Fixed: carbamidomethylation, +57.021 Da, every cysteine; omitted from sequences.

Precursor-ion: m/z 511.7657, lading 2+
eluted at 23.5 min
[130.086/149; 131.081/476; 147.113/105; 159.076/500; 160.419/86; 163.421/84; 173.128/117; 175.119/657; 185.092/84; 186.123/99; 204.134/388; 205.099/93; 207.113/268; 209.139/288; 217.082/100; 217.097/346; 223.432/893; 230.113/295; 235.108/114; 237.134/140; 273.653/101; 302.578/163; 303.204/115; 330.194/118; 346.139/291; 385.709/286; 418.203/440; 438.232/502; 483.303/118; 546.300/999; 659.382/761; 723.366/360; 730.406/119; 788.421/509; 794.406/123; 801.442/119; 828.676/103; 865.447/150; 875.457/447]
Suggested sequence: FSEIVSAGGR
ID confidence: highly likely, 95%
PTMs: none; Molecular formula: C44H71N13O15; Explained intensity: 58%; Cleavages seen: 5 of 9; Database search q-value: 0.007; Precursor neutral mass: 1021.517 Da; Order not shown by the fragments: V5-G9
Labelled peaks:
[130.086/149 [none]; 131.081/476 [SA-CO internal]; 147.113/105 [none]; 159.076/500 [SA internal]; 160.419/86 [none]; 163.421/84 [none]; 173.128/117 [none]; 175.119/657 [y1]; 185.092/84 [none]; 186.123/99 [none]; 204.134/388 [none]; 205.099/93 [none]; 207.113/268 [a2]; 209.139/288 [none]; 217.082/100 [SE internal]; 217.097/346 [b2-H2O]; 223.432/893 [none]; 230.113/295 [none]; 235.108/114 [b2]; 237.134/140 [none]; 273.653/101 [y6++]; 302.578/163 [none]; 303.204/115 [none]; 330.194/118 [y7++]; 346.139/291 [b3-H2O]; 385.709/286 [y8-H2O++]; 418.203/440 [none]; 438.232/502 [y9++]; 483.303/118 [none]; 546.300/999 [y6]; 659.382/761 [y7]; 723.366/360 [none]; 730.406/119 [none]; 788.421/509 [y8]; 794.406/123 [none]; 801.442/119 [none]; 828.676/103 [none]; 865.447/150 [none]; 875.457/447 [y9]]

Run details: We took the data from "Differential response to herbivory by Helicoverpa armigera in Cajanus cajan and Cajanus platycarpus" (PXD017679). The sample originates from Cajanus cajan. Leaf protein extraction, FASP digestion with trypsin, C18 stage-tip cleanup, LC-MS/MS on Q Exactive HF. The protease here was trypsin. Instrument used: Q Exactive HF.